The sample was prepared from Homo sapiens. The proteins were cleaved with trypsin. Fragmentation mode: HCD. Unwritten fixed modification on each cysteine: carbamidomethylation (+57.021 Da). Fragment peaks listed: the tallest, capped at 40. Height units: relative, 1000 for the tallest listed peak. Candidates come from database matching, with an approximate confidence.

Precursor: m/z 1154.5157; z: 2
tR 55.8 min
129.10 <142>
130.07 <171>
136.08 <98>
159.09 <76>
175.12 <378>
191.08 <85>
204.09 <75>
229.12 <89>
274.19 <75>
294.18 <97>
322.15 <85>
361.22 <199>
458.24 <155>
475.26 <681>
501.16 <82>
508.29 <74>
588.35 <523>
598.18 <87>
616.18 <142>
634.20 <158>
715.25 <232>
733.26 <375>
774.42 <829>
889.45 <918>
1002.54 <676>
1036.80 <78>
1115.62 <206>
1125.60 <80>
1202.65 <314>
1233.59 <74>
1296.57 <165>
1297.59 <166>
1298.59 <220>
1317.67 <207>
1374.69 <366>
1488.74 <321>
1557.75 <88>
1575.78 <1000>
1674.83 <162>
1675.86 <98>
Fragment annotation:
- W immonium, 159.09
- y1, 175.12
- int ID, 229.12
- y2, 274.19
- y3, 361.22
- y4-NH3, 458.24
- y4, 475.26
- b6-H2O, 501.16
- y5, 588.35
- b7-H2O, 616.18
- b7, 634.20
- b8-H2O, 715.25
- b8, 733.26
- y6, 774.42
- y7, 889.45
- y8, 1002.54
- y9, 1115.62
- y10, 1202.65
- y11, 1317.67
- y12, 1374.69
- y13, 1488.74
- y14-H2O, 1557.75
- y14, 1575.78
- y15, 1674.83
Match: GGDSSDDVSNGDSIIDWLNSVR, very high, 99%
Modifications: none | Molecular formula: C94H146N28O40 | Monoisotopic mass: 2307.0251 Da | Intensity explained: 82% | Bonds covered: 15 of 21 | Protein: E3 ubiquitin-protein ligase RLIM (RLIM, Q9NVW2) | Organism: Homo sapiens | Precursor neutral mass: 2307.017 Da | Residues the ladder does not order: G1-D7